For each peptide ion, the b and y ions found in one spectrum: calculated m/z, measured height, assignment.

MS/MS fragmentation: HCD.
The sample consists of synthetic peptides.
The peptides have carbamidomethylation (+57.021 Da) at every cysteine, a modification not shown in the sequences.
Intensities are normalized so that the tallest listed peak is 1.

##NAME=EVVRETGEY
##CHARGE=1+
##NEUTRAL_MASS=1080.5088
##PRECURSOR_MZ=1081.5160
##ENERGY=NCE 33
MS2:
900.442   1.00 [b(8)]
484.288   0.60 [b(4)]
952.473   0.47 [y(8)]
229.118   0.31 [b(2)]
613.330   0.23 [b(5)]
771.400   0.15 [b(7)]
853.405   0.10 [y(7)]
328.187   0.09 [b(3)]
714.378   0.08 [b(6)]

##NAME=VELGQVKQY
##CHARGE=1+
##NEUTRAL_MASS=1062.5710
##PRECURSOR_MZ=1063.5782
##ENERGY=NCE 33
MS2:
438.235   1.00 [y(3)]
527.282   0.87 [b(5)]
882.504   0.63 [b(8)]
229.118   0.56 [b(2)]
626.351   0.47 [b(6)]
342.202   0.37 [b(3)]
310.140   0.33 [y(2)]
537.303   0.29 [y(4)]
835.467   0.21 [y(7)]
399.224   0.18 [b(4)]
722.383   0.15 [y(6)]
754.446   0.14 [b(7)]
665.362   0.05 [y(5)]
964.510   0.04 [y(8)]
182.081   0.02 [y(1)]

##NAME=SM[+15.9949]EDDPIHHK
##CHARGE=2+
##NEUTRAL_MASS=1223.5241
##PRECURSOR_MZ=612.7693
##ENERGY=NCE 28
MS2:
631.367   1.00 [y(5)]
990.464   0.88 [y(8)]
235.075   0.58 [b(2)]
284.172   0.43 [y(2)]
594.171   0.37 [b(5)]
861.421   0.36 [y(7)]
421.231   0.35 [y(3)]
746.394   0.30 [y(6)]
941.367   0.25 [b(8)]
569.253   0.22 [y(9)^2+]
147.113   0.16 [y(1)]
364.117   0.16 [b(3)]
479.144   0.13 [b(4)]
495.736   0.13 [y(8)^2+]
1078.426   0.13 [b(9)]
804.308   0.12 [b(7)]
539.717   0.06 [b(9)^2+]
316.187   0.02 [y(5)^2+]
431.214   0.02 [y(7)^2+]
534.315   0.02 [y(4)]
691.224   0.02 [b(6)]

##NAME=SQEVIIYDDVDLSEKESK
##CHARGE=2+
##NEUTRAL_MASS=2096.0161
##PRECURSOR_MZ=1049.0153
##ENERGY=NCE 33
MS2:
345.140   1.00 [b(3)]
444.209   0.63 [b(4)]
216.098   0.59 [b(2)]
1427.654   0.48 [y(12)]
1540.738   0.33 [y(13)]
557.293   0.22 [b(5)]
1264.590   0.22 [y(11)]
707.357   0.16 [y(6)]
1034.536   0.16 [y(9)]
491.282   0.15 [y(4)]
820.441   0.15 [y(7)]
1653.822   0.15 [y(14)]
935.468   0.14 [y(8)]
1149.563   0.11 [y(10)]

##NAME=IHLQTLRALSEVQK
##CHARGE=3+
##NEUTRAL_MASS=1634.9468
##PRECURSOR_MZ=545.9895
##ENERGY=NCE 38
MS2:
251.150   1.00 [b(2)]
147.113   0.30 [y(1)]
693.409   0.28 [y(12)^2+]
636.867   0.16 [y(11)^2+]
364.234   0.15 [b(3)]
275.171   0.10 [y(2)]
467.285   0.09 [b(8)^2+]
631.864   0.09 [b(11)^2+]
374.240   0.08 [y(3)]
590.314   0.07 [y(5)]
1262.722   0.07 [b(11)]
761.939   0.06 [y(13)^2+]
567.343   0.05 [b(10)^2+]
1144.668   0.04 [y(10)]
431.767   0.03 [b(7)^2+]
523.827   0.03 [b(9)^2+]
572.838   0.03 [y(10)^2+]
774.436   0.03 [y(7)]
465.772   0.02 [y(8)^2+]
492.293   0.02 [b(4)]
593.341   0.02 [b(5)]
1272.727   0.02 [y(11)]